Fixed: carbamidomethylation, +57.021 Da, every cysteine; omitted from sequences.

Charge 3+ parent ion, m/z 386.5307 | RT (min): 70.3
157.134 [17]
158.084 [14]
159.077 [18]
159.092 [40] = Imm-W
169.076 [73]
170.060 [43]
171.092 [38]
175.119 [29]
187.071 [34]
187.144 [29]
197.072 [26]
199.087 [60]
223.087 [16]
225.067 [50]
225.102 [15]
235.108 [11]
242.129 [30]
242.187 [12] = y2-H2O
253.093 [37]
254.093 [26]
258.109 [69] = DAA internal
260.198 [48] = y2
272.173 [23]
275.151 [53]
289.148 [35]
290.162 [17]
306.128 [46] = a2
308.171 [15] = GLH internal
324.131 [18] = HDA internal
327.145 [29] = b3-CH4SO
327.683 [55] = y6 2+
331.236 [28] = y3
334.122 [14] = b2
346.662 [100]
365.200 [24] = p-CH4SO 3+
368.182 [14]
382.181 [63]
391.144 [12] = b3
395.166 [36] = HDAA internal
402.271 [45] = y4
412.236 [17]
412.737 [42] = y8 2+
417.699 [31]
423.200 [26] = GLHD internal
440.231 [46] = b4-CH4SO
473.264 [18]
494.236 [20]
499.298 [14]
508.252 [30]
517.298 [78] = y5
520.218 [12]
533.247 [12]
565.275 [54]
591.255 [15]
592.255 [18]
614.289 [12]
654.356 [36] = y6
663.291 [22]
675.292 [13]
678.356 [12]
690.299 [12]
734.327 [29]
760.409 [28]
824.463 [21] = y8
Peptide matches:
1. M(ox)WGLHDAAIK, very high
PTMs: oxidation on M1
Elemental formula: C52H80N14O14S
Explained intensity: 37%
Bond coverage: 7 of 9
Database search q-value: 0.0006
Measured neutral mass: 1156.570 Da
Residues whose order the peaks leave open: M1-W2, I9-K10

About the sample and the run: The enzyme used for digestion was trypsin. For these measurements the instrument was Q Exactive.